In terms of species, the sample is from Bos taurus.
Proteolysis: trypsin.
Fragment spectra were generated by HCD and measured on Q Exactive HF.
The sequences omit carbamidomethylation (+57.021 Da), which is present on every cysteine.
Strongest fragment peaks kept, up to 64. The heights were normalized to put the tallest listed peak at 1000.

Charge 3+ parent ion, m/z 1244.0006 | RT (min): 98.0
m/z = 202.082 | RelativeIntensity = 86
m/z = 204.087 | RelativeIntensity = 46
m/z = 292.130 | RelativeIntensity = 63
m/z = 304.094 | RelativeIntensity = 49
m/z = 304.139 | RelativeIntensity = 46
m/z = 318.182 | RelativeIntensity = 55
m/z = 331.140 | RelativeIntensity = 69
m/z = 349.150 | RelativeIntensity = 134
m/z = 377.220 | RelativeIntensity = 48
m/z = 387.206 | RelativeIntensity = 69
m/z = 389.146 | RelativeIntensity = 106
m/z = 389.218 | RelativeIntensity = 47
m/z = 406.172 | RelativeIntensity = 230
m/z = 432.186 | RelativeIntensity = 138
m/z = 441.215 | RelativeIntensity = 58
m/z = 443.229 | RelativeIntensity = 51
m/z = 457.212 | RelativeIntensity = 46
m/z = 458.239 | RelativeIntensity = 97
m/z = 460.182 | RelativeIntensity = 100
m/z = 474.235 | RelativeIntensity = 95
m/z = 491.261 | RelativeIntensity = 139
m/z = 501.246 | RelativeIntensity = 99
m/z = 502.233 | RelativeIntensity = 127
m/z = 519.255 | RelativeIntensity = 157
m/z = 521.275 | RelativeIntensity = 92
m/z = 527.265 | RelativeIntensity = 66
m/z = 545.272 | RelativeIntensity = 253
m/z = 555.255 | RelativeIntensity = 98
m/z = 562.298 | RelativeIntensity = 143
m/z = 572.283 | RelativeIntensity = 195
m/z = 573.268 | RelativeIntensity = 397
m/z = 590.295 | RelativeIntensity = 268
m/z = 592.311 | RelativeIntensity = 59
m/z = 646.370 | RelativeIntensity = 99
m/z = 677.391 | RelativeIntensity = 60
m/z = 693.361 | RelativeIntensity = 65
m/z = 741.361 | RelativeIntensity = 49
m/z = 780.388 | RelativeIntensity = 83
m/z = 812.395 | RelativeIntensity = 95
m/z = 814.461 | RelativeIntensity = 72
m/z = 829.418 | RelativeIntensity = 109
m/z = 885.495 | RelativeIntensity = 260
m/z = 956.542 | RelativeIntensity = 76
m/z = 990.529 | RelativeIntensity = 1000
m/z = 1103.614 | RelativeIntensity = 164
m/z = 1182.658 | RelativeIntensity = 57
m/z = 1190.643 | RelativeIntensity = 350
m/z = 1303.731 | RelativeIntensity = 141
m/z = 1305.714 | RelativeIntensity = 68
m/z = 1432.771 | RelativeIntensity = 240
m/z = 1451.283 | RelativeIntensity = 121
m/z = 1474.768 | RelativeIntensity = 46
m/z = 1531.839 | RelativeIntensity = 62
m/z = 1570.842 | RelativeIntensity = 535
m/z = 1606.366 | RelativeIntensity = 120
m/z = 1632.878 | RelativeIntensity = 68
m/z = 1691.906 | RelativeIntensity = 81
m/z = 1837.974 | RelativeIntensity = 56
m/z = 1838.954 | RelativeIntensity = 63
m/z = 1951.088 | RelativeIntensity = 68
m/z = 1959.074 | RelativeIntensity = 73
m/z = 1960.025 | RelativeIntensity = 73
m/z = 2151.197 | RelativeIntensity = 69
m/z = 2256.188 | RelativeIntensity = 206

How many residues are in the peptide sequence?
37 residues long.

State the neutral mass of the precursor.
Take the m/z, subtract 1.00728, multiply what remains by 3, and you get 3728.980 Da.

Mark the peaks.
y3 +VMK	377.220
y5 +GS	521.275
y6 +A	592.311
y7 +T	693.361
y8 +S	780.388
y10 +PL	990.529
y11 +L	1103.614
y12 +S	1190.643
y13 +I	1303.731
y14 +E	1432.771
y15 +V	1531.839
y16 +T	1632.878
y22	2256.188
y28(2+)	1451.283
y31(2+) +PAA	1570.842
y32(2+) +A	1606.366
b2 +NS	202.082
b3 +F	349.150
b4 +G	406.172
b5 +L	519.255
b6 +A	590.295
b9 +PAA	829.418
b15	1474.768
b3-18	331.140
b4-17	389.146
b5-18	501.246
b5-17	502.233
b6-18	572.283
b6-17	573.268
b8-17	741.361
b9-17	812.395
a5	491.261
a6	562.298
internal SFG	292.130
internal FGL	318.182
internal FGLA	389.218
internal PLQVHA	646.370

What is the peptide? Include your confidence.
NSFGLAPAAPLQVHAPLSPTQTVEISLPLSTAGSVMK, confident, 99%